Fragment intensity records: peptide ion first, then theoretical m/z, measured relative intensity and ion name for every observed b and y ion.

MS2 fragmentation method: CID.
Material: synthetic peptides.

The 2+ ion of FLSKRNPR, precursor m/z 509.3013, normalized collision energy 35
175.119: 7646 [y1];
261.160: 4119 [b2];
272.172: 10000 [y2];
335.709: 2354 [y5^2+];
348.192: 1765 [b3];
379.225: 7646 [y6^2+];
386.215: 7061 [y3];
435.767: 4119 [y7^2+];
476.287: 4707 [b4];
542.316: 1765 [y4];
632.388: 4119 [b5];
670.411: 588 [y5];
746.431: 7061 [b6];
757.443: 2354 [y6];
843.484: 5884 [b7]

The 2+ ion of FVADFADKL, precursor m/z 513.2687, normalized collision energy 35
247.144: 7241 [b2];
260.197: 690 [y2];
297.168: 172 [y5^2+];
318.181: 1207 [b3];
375.224: 690 [y3];
433.208: 1379 [b4];
439.735: 345 [y8^2+];
446.261: 1379 [y4];
447.721: 1035 [b8^2+];
580.277: 862 [b5];
593.329: 2069 [y5];
651.314: 690 [b6];
708.356: 3276 [y6];
766.341: 1552 [b7];
779.393: 10000 [y7];
878.462: 517 [y8];
894.436: 2241 [b8]

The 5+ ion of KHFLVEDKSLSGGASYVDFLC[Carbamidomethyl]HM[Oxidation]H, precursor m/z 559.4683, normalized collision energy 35
263.660: 500 [b4^2+];
266.161: 300 [b2];
290.489: 400 [b7^3+];
300.604: 300 [y4^2+];
303.112: 200 [y2];
313.195: 1000 [b5^2+];
357.147: 400 [y5^2+];
358.821: 400 [y8^3+];
362.198: 200 [b9^3+];
377.716: 500 [b6^2+];
399.892: 400 [b10^3+];
413.230: 2100 [b3];
428.903: 500 [b11^3+];
430.681: 3000 [y6^2+];
435.229: 200 [b7^2+];
440.171: 600 [y3];
442.186: 3000 [y10^3+];
447.910: 300 [b12^3+];
465.866: 700 [y11^3+];
466.917: 1400 [b13^3+];
484.873: 1500 [y12^3+];
488.194: 3799 [y7^2+];
490.596: 3899 [b14^3+];
499.277: 300 [b8^2+];
503.880: 400 [y13^3+];
519.607: 1899 [b15^3+];
526.314: 1600 [b4];
532.891: 500 [y14^3+];
537.728: 10000 [y8^2+];
542.793: 1300 [b9^2+];
573.962: 300 [b16^3+];
599.335: 1000 [b10^2+];
600.202: 1600 [y4];
606.984: 300 [b17^3+];
619.260: 7402 [y9^2+];
625.382: 1100 [b5];
642.851: 2200 [b11^2+];
645.327: 900 [b18^3+];
662.776: 7100 [y10^2+];
671.362: 1300 [b12^2+];
680.637: 1500 [y18^3+];
694.349: 500 [b19^3+];
698.295: 1500 [y11^2+];
699.872: 4500 [b13^2+];
713.286: 1200 [y5];
723.651: 7500 [y19^3+];
726.805: 2100 [y12^2+];
732.044: 200 [b20^3+];
735.391: 6802 [b14^2+];
754.425: 500 [b6];
755.316: 2300 [y13^2+];
756.674: 3799 [y20^3+];
778.907: 3999 [b15^2+];
794.368: 200 [y21^3+];
798.832: 900 [y14^2+];
831.074: 100 [b22^3+];
843.391: 200 [y22^3+];
855.374: 200 [y15^2+];
860.354: 2000 [y6];
869.452: 400 [b7];
898.890: 400 [y16^2+];
909.973: 200 [b17^2+];
962.938: 100 [y17^2+];
967.486: 600 [b18^2+];
975.381: 400 [y7];
1041.021: 100 [b19^2+]

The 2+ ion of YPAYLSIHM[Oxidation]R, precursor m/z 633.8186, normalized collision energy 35
261.123: 1600 [b2];
322.154: 1000 [y2];
332.160: 2900 [b3];
386.710: 300 [y6^2+];
459.213: 2900 [y3];
468.242: 1100 [y7^2+];
495.224: 1899 [b4];
503.761: 2500 [y8^2+];
546.763: 100 [b9^2+];
552.287: 10000 [y9^2+];
572.297: 1400 [y4];
608.308: 3101 [b5];
659.329: 6602 [y5];
695.340: 300 [b6];
772.413: 6602 [y6];
808.424: 400 [b7];
935.477: 3501 [y7];
945.483: 1100 [b8];
1006.514: 3799 [y8];
1092.518: 400 [b9];
1103.567: 200 [y9]